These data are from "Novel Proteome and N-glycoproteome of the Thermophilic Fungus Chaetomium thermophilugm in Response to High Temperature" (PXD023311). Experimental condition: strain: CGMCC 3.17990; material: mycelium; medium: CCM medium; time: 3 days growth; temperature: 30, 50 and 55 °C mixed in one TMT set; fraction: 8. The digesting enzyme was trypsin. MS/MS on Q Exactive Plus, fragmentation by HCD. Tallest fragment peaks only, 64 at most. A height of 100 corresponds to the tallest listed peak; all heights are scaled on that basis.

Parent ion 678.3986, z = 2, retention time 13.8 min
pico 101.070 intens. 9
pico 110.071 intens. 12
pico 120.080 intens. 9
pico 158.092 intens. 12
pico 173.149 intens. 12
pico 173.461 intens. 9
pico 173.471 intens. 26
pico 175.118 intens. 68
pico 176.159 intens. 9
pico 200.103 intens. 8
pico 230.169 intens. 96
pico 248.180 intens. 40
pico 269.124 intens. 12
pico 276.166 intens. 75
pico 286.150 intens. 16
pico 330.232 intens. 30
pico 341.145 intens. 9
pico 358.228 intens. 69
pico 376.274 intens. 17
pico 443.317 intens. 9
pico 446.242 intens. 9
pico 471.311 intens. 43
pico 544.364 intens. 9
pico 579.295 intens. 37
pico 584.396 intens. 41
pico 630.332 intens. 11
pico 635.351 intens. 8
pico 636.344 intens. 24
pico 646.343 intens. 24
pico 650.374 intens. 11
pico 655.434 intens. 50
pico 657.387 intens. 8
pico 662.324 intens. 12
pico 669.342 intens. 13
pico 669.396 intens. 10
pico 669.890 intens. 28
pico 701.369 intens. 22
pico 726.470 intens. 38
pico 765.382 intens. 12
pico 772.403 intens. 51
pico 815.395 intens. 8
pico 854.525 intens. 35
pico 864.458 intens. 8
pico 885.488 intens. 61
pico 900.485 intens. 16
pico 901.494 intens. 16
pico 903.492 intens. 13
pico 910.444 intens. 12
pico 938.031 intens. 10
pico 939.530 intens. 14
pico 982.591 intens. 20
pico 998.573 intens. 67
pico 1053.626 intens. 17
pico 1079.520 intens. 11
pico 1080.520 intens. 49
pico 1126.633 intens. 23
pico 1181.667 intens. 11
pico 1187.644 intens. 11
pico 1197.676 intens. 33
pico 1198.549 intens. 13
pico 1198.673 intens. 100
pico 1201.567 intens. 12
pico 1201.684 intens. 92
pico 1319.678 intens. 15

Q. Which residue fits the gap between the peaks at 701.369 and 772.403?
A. Subtraction gives 71.034, which matches the residue mass of alanine (A) (71.037).

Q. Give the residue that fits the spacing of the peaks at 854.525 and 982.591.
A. The residue matching the gap of 128.066 is glutamine (Q), residue mass 128.059.

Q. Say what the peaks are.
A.
| m/z | ion |
|---|---|
| 175.118 | y1 |
| 630.332 | y5 |
| 701.369 | y6 |
| 772.403 | y7 |
| 885.488 | y8 |
| 998.573 | y9 |
| 358.228 | b1 |
| 471.311 | b2 |
| 584.396 | b3 |
| 655.434 | b4 |
| 726.470 | b5 |
| 854.525 | b6 |
| 982.591 | b7 |
| 1053.626 | b8 |
| 158.092 | y1-17 |
| 286.150 | y2-17 |
| 330.232 | a1 |
| 443.317 | a2 |
| 669.396 | precursor-18(2+) |
| 669.890 | precursor-17(2+) |
| 200.103 | int(AQ) |
| 101.070 | immonium Q |
| 230.169 | cleaved tag |

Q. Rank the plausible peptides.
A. [TMT6plex]-QLLAAQQAQR
Estimated probability: 99%

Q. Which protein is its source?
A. Spt20-like SEP domain-containing protein (CTHT_0007190, G0RYM2, Chaetomium thermophilum), residues 952 to 961.